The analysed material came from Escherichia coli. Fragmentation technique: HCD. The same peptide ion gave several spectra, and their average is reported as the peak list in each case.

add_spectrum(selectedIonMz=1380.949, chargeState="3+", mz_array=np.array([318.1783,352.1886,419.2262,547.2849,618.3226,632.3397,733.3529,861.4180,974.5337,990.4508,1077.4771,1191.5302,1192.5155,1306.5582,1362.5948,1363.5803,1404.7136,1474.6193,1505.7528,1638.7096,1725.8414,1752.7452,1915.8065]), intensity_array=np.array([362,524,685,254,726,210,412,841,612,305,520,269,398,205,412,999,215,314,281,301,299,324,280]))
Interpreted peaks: 419.2262 [y4]; 547.2849 [y5]; 618.3226 [y6]; 733.3529 [y7]; 990.4508 [y10]; 1077.4771 [y11]; 1191.5302 [y12]; 1306.5582 [y13]; 1363.5803 [y14]; 1638.7096 [y16]; 1752.7452 [y17]; 1915.8065 [y18]; 318.1783 [b3]; 632.3397 [b6]; 974.5337 [b9]; 1404.7136 [b13]; 1505.7528 [b14]; 1725.8414 [b16]; 1474.6193 [y15-17]
Possible peptides:
1. LGFKGETQIN[+0.9840]SDLTGYGQWEYNFQGN[+0.9840]NSEGADAQTGNK 55%
2. LGFKGETQIN[+0.9840]SDLTGYGQWEYNFQGNN[+0.9840]SEGADAQTGNK 40%
Localization is not certain.